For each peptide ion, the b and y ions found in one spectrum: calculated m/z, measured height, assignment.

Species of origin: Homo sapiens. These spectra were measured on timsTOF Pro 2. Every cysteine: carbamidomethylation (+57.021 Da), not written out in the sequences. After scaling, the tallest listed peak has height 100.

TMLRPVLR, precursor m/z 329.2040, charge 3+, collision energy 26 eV
242.666:16 "y4++"
288.203:10 "y2"
377.258:19 "y6++"
387.271:15 "y3"
442.779:34 "y7++"
484.324:100 "y4"
502.281:9 "b4"
599.333:17 "b5"
698.402:8 "b6"
753.509:5 "y6"

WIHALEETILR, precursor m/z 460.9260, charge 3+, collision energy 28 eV
288.203:62 "y2"
401.287:72 "y3"
437.230:96 "b3"
502.335:100 "y4"
508.267:55 "b4"
541.304:88 "y9++"
621.351:30 "b5"
631.377:32 "y5"
750.393:54 "b6"
760.420:92 "y6"
873.504:49 "y7"
879.436:28 "b7"
944.541:7 "y8"

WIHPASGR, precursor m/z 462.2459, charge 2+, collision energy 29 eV
390.210:25 "y4"
437.230:22 "b3"
487.262:100 "y5"
624.321:31 "y6"
737.405:14 "y7"

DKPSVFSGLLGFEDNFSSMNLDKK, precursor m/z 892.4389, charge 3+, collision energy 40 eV
390.235:39 "y3"
409.706:85 "b8++"
461.737:25 "y8++"
466.248:61 "b9++"
503.319:44 "y4"
527.282:50 "b5"
535.271:42 "y9++"
551.301:71 "b11++"
592.292:71 "y10++"
617.362:73 "y5"
624.835:39 "b12++"
649.806:58 "y11++"
689.356:30 "b13++"
746.870:43 "b14++"
748.402:39 "y6"
761.383:40 "b7"
787.861:56 "y13++"
816.372:60 "y14++"
872.914:19 "y15++"
877.425:56 "b16++"
922.466:100 "y8"
931.488:35 "b9"
957.967:37 "y17++"
964.457:30 "b18++"
1001.483:32 "y18++"
1029.978:37 "b19++"
1044.572:44 "b10"
1069.535:33 "y9"
1075.017:49 "y19++"
1101.594:28 "b11"
1124.551:67 "y20++"
1168.067:33 "y21++"
1183.578:42 "y10"
1201.054:38 "b22++"
1216.594:58 "y22++"
1248.662:28 "b12"
1298.604:15 "y11"
1377.705:16 "b13"
1574.716:31 "y13"
1606.775:6 "b15"